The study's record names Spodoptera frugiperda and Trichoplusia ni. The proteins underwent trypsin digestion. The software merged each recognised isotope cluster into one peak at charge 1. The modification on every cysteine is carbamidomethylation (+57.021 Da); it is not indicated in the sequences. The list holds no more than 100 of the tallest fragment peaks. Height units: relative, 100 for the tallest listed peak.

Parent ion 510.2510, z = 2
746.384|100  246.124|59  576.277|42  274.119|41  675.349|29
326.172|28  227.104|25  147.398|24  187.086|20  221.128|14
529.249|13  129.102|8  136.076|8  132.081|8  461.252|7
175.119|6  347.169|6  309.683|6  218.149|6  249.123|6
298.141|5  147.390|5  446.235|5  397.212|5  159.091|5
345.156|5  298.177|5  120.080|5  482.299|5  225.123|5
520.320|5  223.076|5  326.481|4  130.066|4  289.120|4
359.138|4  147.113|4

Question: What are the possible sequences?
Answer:
1. SWAVN[+0.9840]GWAK | 99%

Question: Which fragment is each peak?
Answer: 746.384 is y7 | 246.124 is a2 | 576.277 is y5 | 274.119 is b2 | 675.349 is y6 | 129.102 is y1-H2O | 461.252 is y4 | 218.149 is y2 | 159.091 is Imm-W | 345.156 is b3 | 359.138 is int. N[+0.9840]GW | 147.113 is y1

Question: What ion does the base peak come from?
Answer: m/z 746.384 is due to y7, that is, the last 7 residues (AVNGWAK), charge 1+.

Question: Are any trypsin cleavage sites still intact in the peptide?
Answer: None present.

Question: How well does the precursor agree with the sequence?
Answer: Expected m/z 510.2509; deviation +0.2 ppm.

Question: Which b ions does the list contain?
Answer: b2 and b3.